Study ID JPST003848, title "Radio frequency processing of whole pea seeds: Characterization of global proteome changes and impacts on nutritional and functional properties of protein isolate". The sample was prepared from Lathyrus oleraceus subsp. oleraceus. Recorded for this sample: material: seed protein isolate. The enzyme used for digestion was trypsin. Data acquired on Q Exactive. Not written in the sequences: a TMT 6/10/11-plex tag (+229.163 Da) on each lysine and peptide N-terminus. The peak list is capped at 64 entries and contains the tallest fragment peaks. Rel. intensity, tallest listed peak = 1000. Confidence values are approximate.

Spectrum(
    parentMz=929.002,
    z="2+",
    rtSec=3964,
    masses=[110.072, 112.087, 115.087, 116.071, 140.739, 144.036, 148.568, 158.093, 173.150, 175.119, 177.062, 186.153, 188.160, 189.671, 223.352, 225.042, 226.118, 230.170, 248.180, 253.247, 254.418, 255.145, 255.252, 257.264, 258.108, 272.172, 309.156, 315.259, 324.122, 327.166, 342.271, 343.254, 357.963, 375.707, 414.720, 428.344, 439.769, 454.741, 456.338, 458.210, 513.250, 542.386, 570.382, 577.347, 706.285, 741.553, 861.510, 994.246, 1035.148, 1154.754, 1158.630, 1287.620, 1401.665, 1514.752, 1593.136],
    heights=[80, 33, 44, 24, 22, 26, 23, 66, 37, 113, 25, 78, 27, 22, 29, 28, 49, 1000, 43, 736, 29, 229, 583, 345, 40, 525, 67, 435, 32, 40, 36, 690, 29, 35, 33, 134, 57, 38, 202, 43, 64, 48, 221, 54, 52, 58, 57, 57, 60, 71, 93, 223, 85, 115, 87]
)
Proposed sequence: LINPQTMMLGQEPR - 0.90
Mods: only the fixed ones | Chemical formula: C77[13C]4H138N21[15N]O23S2 | Calculated mass: 1855.9851 Da | Share of listed intensity explained: 60% | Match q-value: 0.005 | Neutral mass: 1855.989 Da | Stretches of unproven order: P4-M8, L9-E12
Interpreted peaks:
112.09  imm R-17
158.09  y1-17
175.12  y1
226.12  int. PQ
230.17  intact tag
255.15  y2-17
258.11  int. QE
272.17  y2
309.16  int. PQT-18
315.26  a1
327.17  int. PQT
343.25  b1
428.34  a2
456.34  b2
458.21  int. PQTM
542.39  a3
570.38  b3
1158.63  b8
1287.62  y11
1401.67  y12
1514.75  y13